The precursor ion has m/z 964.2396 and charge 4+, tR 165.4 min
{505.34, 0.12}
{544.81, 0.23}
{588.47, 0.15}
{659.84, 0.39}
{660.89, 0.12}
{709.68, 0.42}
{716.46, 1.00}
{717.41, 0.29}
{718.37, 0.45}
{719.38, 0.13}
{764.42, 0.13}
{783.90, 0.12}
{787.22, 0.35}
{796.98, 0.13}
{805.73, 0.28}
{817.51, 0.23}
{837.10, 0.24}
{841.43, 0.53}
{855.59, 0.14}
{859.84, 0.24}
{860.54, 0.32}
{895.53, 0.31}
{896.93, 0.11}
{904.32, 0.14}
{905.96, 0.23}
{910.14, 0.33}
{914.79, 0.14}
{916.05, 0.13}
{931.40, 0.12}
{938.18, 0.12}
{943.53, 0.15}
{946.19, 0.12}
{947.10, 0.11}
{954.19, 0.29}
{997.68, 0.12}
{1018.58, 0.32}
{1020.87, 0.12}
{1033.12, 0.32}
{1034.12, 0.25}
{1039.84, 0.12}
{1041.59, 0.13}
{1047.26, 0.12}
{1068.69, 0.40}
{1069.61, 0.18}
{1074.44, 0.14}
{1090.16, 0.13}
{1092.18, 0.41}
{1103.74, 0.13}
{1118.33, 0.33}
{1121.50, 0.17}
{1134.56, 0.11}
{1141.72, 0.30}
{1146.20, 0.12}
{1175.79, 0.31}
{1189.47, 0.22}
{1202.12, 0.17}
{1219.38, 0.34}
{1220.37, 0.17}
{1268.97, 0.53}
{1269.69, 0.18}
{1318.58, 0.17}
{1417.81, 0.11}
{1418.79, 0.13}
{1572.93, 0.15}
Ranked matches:
- (+229.16)-SSLAQPQM(+15.99)MVVSDVADMFVPLLDGFLVNVNESR (prob. 80%)
- (+229.16)-SSLAQPQMM(+15.99)VVSDVADMFVPLLDGFLVNVNESR (prob. 10%)
Positional isomers that this scan does not fully resolve.
Taxon: Homo sapiens
Neutral mass: 3852.929 Da
Peak identities for the first candidate:
505.34	y4
718.37	y6
817.51	y7
1134.56	y10
1572.93	y14
787.22	y14++
910.14	y16++
1033.12	y18++
1068.69	y19++
1118.33	y20++
1175.79	y21++
1219.38	y22++
1268.97	y23++
588.47	b4
716.46	b5
1417.81	b11
1018.58	b17++
1092.18	b18++
1141.72	b19++
1318.58	b10 or y24++
717.41	b5 13C
719.38	y6 13C

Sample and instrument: Organism(s): Homo sapiens. enzyme=trypsin. Mass spectrometer: Orbitrap Fusion Lumos. Fragmentation method: CID. Fragment masses are of low resolution, good to about 0.5 m/z.